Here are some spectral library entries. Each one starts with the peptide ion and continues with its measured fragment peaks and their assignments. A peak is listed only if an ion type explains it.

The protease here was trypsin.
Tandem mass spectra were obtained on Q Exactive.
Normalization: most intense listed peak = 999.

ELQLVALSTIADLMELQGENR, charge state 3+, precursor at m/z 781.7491
101.071 525 imm. Q
102.055 207 a1
104.053 223 imm. M
175.119 366 y1
215.140 453 a2
225.124 268 b2-H2O
242.150 387 int. LQ
243.135 154 b2
289.161 414 y2
353.182 999 b3-H2O
371.192 490 b3
475.226 708 y4
484.273 195 b4
603.286 461 y5
654.384 191 b6
716.367 854 y6
767.466 151 b7
845.409 874 y7
976.444 586 y8
1089.547 167 y9
1204.557 314 y10
Est. probability: 0.99